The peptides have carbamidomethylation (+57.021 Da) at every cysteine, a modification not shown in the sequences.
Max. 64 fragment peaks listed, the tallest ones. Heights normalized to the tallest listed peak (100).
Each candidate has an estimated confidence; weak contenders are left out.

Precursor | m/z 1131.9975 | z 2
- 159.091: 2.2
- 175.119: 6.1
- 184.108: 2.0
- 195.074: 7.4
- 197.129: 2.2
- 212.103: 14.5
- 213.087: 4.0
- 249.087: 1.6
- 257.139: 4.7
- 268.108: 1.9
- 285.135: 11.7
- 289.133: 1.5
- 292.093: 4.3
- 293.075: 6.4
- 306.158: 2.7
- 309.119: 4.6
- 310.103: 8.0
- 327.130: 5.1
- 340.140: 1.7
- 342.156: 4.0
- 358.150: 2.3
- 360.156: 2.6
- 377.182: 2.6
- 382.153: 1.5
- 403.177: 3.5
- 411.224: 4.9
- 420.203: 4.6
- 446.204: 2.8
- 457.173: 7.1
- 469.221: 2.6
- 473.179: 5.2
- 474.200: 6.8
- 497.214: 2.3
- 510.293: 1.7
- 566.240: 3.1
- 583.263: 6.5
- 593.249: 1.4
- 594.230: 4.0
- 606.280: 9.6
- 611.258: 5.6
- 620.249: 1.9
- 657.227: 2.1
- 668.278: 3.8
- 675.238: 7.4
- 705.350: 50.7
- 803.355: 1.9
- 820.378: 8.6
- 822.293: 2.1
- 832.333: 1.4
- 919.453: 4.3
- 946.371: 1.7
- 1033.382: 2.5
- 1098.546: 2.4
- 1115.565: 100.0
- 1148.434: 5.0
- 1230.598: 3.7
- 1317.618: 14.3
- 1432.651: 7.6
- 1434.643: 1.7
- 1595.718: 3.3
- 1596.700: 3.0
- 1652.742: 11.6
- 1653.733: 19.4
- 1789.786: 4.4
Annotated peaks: [(175.119, "y1 +R"), (306.158, "y2 +M"), (420.203, "y3 +N"), (606.280, "y4 +W"), (705.350, "y5 +V"), (820.378, "y6 +D"), (919.453, "y7 +V"), (1115.565, "y9 +PV"), (1230.598, "y10 +D"), (1317.618, "y11 +S"), (1432.651, "y12 +D"), (1595.718, "y13 +Y"), (1652.742, "y14 +G"), (1789.786, "y15 +H"), (212.103, "b2 +NP"), (327.130, "b3 +D"), (474.200, "b4 +F"), (611.258, "b5 +H"), (668.278, "b6 +G"), (946.371, "b8 +YD"), (1148.434, "b10 +SD"), (289.133, "y2-NH3"), (403.177, "y3-NH3"), (803.355, "y6-NH3"), (1098.546, "y9-NH3"), (195.074, "b2-NH3"), (309.119, "b3-H2O"), (310.103, "b3-NH3"), (457.173, "b4-NH3"), (593.249, "b5-H2O"), (594.230, "b5-NH3"), (184.108, "a2"), (446.204, "a4"), (583.263, "a5"), (197.129, "internal PV"), (213.087, "internal PD"), (257.139, "internal FH-CO"), (285.135, "internal FH"), (342.156, "internal FHG"), (358.150, "internal HGY"), (360.156, "internal PDF"), (411.224, "internal DPVV"), (473.179, "internal HGYD"), (497.214, "internal PDFH"), (510.293, "internal PVVDV"), (159.091, "imm W"), (1653.733, "y14 13C")]
Sequence: NPDFHGYDSDPVVDVWNMR [99%]
Formula: C100H139N27O32S
Theoretical neutral mass: 2261.9800 Da
Explained intensity: 89%
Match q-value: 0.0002
Protein's organism: Mus musculus
Neutral mass: 2261.980 Da

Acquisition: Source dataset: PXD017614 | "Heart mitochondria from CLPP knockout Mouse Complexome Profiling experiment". Sample species: Mus musculus. Sample conditions: material: heart mitochondria; extract: digitonin, BN-PAGE gel slices. Cleavage enzyme: trypsin. Instrument of acquisition: Q Exactive. The software merged each recognised isotope cluster into one peak at charge 1.